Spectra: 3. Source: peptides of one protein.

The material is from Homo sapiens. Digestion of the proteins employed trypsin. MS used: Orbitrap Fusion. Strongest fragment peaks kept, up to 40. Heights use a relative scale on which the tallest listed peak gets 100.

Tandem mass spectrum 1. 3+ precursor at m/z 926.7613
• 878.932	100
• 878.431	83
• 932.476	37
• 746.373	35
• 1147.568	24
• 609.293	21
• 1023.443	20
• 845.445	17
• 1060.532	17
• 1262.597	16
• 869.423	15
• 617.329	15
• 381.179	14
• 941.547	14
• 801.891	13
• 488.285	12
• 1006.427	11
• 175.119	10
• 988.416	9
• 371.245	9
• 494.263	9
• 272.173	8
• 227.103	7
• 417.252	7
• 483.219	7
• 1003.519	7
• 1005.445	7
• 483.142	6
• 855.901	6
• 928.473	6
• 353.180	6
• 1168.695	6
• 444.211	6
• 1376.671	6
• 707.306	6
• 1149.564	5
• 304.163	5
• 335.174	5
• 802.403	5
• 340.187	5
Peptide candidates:
1. GSTASQYDNVPGPELDSGASVEEALER [secure, 99%]
Peak assignments: 175.119 (y1) | 227.103 (internal PE) | 304.163 (y2) | 340.187 (internal PEL) | 381.179 (internal PGPE) | 417.252 (y3) | 488.285 (y4) | 494.263 (internal PGPEL) | 609.293 (internal PGPELD) | 617.329 (y5) | 746.373 (y6) | 845.445 (y7) | 869.423 (y17-H2O++) | 878.431 (y17++) | 878.932 (y17++ 13C) | 932.476 (y8) | 1003.519 (y9) | 1005.445 (b10-H2O) | 1006.427 (b10-NH3) | 1023.443 (b10) | 1060.532 (y10) | 1147.568 (y11) | 1262.597 (y12)

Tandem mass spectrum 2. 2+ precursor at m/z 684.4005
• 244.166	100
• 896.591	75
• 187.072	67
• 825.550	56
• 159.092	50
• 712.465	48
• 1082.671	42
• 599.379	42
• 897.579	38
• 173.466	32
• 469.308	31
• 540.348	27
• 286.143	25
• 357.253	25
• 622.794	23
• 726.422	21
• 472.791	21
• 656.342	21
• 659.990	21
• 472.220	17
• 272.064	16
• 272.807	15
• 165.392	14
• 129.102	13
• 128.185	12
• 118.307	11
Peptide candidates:
1. GEVWALLLEIPK [secure, 99%]
Peak assignments: 129.102 (y1-H2O) | 159.092 (imm W) | 187.072 (b2) | 244.166 (y2) | 286.143 (b3) | 357.253 (y3) | 469.308 (internal LLLE) | 472.220 (b4) | 599.379 (y5) | 656.342 (b6) | 712.465 (y6) | 825.550 (y7) | 896.591 (y8) | 1082.671 (y9)

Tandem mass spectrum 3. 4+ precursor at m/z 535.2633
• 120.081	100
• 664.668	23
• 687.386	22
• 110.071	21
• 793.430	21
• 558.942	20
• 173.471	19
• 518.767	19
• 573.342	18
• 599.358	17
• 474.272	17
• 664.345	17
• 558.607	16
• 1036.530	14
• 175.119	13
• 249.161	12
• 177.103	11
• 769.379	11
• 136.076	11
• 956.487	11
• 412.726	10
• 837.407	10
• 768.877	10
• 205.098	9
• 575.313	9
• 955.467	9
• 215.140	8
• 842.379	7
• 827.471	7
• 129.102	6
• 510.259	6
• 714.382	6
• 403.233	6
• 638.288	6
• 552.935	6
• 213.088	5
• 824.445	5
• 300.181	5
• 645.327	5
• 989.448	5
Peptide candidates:
1. FGFLHEEELPDHNVAVER [secure, 99%]
Peak assignments: 110.071 (imm H) | 120.081 (imm F) | 175.119 (y1) | 177.103 (a2) | 205.098 (b2) | 213.088 (internal PD) | 403.233 (y3) | 412.726 (y7++) | 474.272 (y4) | 510.259 (y9-NH3++) | 518.767 (y9++) | 558.607 (y14+++) | 558.942 (y14+++ 13C) | 573.342 (y5) | 575.313 (y10++) | 645.327 (y16+++) | 687.386 (y6) | 768.877 (y13++) | 769.379 (y13++ 13C) | 824.445 (y7) | 837.407 (y14++) | 989.448 (b8) | 1036.530 (y9)

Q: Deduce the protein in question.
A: USP6 N-terminal-like protein (USP6NL, Q92738).

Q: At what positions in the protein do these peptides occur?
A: FGFLHEEELPDHNVAVER (48-65), GEVWALLLEIPK (107-118), GSTASQYDNVPGPELDSGASVEEALER (545-571).

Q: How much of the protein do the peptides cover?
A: Residue count: 57 covered of 828 total (7%).